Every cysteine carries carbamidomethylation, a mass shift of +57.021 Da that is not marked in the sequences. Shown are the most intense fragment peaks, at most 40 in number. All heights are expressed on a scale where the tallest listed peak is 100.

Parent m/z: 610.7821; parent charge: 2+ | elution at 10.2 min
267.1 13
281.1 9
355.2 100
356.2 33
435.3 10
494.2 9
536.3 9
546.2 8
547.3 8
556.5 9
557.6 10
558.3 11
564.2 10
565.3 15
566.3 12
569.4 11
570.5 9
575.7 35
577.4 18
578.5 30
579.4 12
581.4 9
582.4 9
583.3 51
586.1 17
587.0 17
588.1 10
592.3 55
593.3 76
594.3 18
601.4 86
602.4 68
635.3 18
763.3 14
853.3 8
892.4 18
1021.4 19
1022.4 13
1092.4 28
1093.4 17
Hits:
1. KAEEQAEMER | confident, 99%
Modifications: none; Chemical formula: C48H81N15O20S; Matched intensity: 30%; Backbone bonds with an ion: 7 of 9; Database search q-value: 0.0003; Stretches of unproven order: M8-R10
Fragment matches:
267.1 13 ?
281.1 9 ?
355.2 100 ?
356.2 33 ?
435.3 10 y3
494.2 9 ?
536.3 9 ?
546.2 8 y4-H2O
547.3 8 y4-NH3
556.5 9 ?
557.6 10 ?
558.3 11 a5
564.2 10 y4
565.3 15 ?
566.3 12 ?
569.4 11 ?
570.5 9 ?
575.7 35 ?
577.4 18 ?
578.5 30 ?
579.4 12 ?
581.4 9 ?
582.4 9 ?
583.3 51 ?
586.1 17 b5
587.0 17 ?
588.1 10 ?
592.3 55 ?
593.3 76 ?
594.3 18 ?
601.4 86 prec-H2O++
602.4 68 ?
635.3 18 y5
763.3 14 y6
853.3 8 ?
892.4 18 y7
1021.4 19 y8
1022.4 13 y8 isotope
1092.4 28 y9
1093.4 17 y9 isotope

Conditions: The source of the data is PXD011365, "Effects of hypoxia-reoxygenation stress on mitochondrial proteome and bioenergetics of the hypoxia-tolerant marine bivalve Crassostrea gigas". Organism of origin: Magallana gigas. The peptides result from digestion with trypsin. The peptide ions were fragmented by CID. Fragment masses are of low resolution, good to about 0.5 m/z.